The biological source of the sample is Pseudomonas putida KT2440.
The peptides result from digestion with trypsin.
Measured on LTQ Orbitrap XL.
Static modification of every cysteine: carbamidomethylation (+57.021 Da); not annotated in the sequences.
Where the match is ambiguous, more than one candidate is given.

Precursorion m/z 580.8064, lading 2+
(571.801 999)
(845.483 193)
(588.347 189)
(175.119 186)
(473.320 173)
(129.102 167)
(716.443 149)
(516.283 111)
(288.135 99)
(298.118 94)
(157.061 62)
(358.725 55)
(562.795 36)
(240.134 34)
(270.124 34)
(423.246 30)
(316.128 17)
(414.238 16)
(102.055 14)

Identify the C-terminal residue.
Arginine, written R.

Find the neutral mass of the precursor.
1159.598 Da. Working: subtract the proton mass 1.00728 from the m/z, then multiply by 2.

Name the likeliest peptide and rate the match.
EWEKDGIKR
Confidence: 0.99
Could also be: nothing close

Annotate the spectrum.
175.119 → y1+
473.320 → y4+
588.347 → y5+
716.443 → y6+
358.725 → y6++
845.483 → y7+
423.246 → y7++
516.283 → y8++
316.128 → b2+
414.238 → y7-H2O++
298.118 → b2-H2O+
102.055 → a1+
288.135 → a2+
571.801 → precursor-H2O++

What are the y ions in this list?
y1, y4, y5, y6, y7 and y8.

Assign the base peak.
Peak m/z 571.801 -> precursor-H2O++: the whole peptide after loss of water.

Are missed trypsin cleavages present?
The chain stayed uncut after K4 and K8, which makes 2.

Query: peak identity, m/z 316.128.
Identity of m/z 316.128: b2+ - the first 2 residues (EW), charge 1+.